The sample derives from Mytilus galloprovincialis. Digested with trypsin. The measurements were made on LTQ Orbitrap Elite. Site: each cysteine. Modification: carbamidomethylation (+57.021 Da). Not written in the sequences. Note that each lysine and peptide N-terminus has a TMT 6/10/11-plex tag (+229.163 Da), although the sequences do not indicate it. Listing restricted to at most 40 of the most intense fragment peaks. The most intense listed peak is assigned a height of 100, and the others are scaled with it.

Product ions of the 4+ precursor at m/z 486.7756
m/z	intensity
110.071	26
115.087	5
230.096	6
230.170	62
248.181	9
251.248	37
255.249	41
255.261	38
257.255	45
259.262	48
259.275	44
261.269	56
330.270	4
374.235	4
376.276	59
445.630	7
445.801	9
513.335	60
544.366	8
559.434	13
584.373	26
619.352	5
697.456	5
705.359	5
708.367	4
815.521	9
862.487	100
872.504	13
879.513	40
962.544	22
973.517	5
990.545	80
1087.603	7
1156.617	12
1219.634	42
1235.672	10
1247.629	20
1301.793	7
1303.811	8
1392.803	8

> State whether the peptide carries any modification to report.
No, nothing to report.

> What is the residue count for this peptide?
10 residues.

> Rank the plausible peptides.
* KCDQPCIAHK (secure)

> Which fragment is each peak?
110.071 imm. H
230.170 whole tag
374.235 b2 2+
376.276 y1
513.335 y2
559.434 a1
584.373 y3
697.456 y4
862.487 b3
973.517 b4-NH3
990.545 b4
1087.603 b5
1219.634 a6
1247.629 b6

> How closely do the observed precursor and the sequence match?
By calculation the m/z is 486.7745, which means an error of +2.2 ppm.

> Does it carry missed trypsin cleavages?
1 altogether: after K1.